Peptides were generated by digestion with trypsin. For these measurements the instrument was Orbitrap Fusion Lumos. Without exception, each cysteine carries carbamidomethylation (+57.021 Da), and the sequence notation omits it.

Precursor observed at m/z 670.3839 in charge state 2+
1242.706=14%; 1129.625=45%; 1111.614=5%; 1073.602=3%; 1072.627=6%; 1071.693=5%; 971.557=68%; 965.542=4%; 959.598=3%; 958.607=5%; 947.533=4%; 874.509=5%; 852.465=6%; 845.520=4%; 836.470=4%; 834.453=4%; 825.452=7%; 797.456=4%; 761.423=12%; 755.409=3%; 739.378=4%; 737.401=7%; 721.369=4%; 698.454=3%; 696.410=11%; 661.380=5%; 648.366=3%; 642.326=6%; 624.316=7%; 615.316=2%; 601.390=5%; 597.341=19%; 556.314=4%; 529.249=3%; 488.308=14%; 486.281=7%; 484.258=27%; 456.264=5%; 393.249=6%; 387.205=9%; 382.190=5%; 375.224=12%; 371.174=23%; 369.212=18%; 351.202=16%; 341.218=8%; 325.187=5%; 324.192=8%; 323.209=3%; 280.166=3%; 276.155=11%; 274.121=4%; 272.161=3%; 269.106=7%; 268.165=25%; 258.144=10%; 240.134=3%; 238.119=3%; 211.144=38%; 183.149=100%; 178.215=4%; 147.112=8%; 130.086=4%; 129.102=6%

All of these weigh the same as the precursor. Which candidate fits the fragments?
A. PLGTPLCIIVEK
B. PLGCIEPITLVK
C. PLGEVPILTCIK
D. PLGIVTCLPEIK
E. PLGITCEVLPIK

Candidate A.

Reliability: secure
Assigned peaks: {"y(1)": 147.11, "y(2)": 276.16, "y(3)": 375.22, "y(4)": 488.31, "y(5)": 601.39, "y(6)": 761.42, "y(7)": 874.51, "y(8)": 971.56, "y(8)²⁺": 486.28, "y(10)": 1129.63, "y(11)": 1242.71, "b(2)": 211.14, "b(3)": 268.17, "b(4)": 369.21, "b(7)": 739.38, "b(8)": 852.47, "b(9)": 965.54, "y(1)-H2O": 129.10, "y(1)-NH3": 130.09, "y(2)-H2O": 258.14, "y(10)-H2O": 1111.61, "y(10)-H2O²⁺": 556.31, "b(4)-H2O": 351.20, "b(7)-H2O": 721.37, "b(8)-H2O": 834.45, "b(9)-H2O": 947.53, "a(2)": 183.15, "a(4)": 341.22, "precursor-H2O²⁺": 661.38, "internal LGT": 272.16, "internal LC": 274.12, "internal PLC": 371.17, "internal LCI": 387.21, "internal PLCI": 484.26, "internal PLCII": 597.34, "internal PLCIIV": 696.41}